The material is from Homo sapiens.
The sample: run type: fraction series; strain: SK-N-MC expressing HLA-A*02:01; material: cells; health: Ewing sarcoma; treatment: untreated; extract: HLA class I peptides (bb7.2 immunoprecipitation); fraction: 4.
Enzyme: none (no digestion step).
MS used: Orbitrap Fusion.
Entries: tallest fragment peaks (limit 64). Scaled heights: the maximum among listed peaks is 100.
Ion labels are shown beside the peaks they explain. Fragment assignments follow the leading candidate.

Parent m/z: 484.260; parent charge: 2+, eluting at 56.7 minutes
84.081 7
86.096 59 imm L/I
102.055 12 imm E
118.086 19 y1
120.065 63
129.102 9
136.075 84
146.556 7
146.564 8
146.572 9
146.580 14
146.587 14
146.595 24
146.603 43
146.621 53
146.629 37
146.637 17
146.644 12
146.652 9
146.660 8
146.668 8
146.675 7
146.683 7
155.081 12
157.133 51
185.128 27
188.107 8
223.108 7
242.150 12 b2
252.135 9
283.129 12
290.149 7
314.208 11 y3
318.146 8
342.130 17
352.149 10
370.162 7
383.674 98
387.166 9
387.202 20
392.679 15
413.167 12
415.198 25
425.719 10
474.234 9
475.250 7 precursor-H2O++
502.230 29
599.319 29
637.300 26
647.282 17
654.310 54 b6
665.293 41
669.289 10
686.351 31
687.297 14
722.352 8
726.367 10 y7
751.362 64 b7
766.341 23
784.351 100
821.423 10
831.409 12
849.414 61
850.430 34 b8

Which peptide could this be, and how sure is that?
IQPEDAPVV
Estimated probability: 85%
Could also be: something else [15%]
Probable co-eluting peptide: ALPPGYSYT (2+), giving y1 120.065, b2 185.128, y2 283.129, y3 370.162, b6 599.319, b7 686.351, y6 687.297, y7 784.351, b8 849.414